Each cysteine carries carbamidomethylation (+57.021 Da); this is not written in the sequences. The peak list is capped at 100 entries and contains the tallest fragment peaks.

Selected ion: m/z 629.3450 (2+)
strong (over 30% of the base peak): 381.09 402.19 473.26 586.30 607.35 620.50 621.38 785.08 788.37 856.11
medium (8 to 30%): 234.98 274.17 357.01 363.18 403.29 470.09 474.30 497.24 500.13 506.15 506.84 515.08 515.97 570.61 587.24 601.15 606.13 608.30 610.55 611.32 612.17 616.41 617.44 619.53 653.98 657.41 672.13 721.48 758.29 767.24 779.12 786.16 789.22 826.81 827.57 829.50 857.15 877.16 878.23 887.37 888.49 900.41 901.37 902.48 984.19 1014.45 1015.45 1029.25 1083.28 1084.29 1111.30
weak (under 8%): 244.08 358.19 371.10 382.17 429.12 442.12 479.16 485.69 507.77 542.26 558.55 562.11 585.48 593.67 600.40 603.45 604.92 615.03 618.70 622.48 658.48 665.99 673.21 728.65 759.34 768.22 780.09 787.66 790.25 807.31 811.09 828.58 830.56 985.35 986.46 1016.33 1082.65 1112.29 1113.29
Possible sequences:
  AAEVETAIAQVR	very high, 99%
Modified residues: none; Monoisotopic mass: 1256.6725 Da; Bond coverage: 10 of 11; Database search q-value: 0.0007; Protein match: DNA-binding protein Bv3F (R38712_05234, A0ABM9IVV1)
Ion assignments:
244.08  a3
274.17  y2
371.10  b4
402.19  y3
403.29  y3 iso1
473.26  y4
474.30  y4 iso1
500.13  b5
586.30  y5
587.24  y5 iso1
593.67  y11++
601.15  b6
620.50  parent-H2O++
657.41  y6
658.48  y6 iso1
672.13  b7
673.21  b7 iso1
758.29  y7
759.34  y7 iso1
767.24  b8-H2O
768.22  b8-H2O iso1
785.08  b8
786.16  b8 iso1
856.11  b9
857.15  b9 iso1
887.37  y8
888.49  y8 iso1
984.19  b10
985.35  b10 iso1
986.46  y9
1083.28  b11
1084.29  b11 iso1

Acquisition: The protease here was trypsin. MS instrument: LTQ Orbitrap. Fragments were measured at unit resolution, so match them within 0.5 m/z.